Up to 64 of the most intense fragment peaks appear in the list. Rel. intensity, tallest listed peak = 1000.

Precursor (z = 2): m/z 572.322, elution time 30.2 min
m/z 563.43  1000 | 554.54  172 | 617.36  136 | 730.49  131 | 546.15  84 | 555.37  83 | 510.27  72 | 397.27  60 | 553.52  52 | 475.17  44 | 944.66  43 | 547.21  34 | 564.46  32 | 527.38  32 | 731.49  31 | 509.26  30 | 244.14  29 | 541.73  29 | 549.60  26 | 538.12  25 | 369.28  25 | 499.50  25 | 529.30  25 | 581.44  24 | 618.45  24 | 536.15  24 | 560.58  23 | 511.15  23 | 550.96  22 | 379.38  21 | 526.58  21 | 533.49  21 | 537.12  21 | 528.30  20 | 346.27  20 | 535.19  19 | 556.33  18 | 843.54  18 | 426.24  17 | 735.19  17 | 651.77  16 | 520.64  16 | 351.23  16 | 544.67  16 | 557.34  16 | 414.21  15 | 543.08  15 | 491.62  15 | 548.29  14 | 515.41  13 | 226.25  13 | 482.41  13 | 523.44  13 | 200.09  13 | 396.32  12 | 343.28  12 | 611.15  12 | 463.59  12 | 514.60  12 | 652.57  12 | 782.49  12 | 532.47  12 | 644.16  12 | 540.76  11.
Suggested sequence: QATILAAEAQK
Estimated probability: 99%
Modifications: none; Elemental formula: C49H86N14O17; Theoretical neutral mass: 1142.6295 Da; Matched intensity: 62%; Protein match: Regulator of protease activity HflC, stomatin/prohibitin superfamily (SAMN02745229_02980, A0A1M6AJH2); Species: Butyrivibrio fibrisolvens; Observed mass: 1142.629 Da; Stretches of unproven order: Q1-A2, T3-I4, E8-K11
Annotation: 397.27 (b4-NH3); 475.17 (y4); 509.26 (b5-H2O); 510.27 (b5-NH3); 511.15 (b5-NH3+i); 527.38 (b5); 529.30 (y5-NH3); 546.15 (y5); 547.21 (y5+i); 563.43 (precursor-H2O²⁺); 581.44 (b6-NH3); 617.36 (y6); 618.45 (y6+i); 730.49 (y7); 731.49 (y7+i); 944.66 (y9)

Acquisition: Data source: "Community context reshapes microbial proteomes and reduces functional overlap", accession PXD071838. Proteolysis: trypsin. Precursor fragmentation: CID. MS2 resolution: low (0.5 m/z tolerance).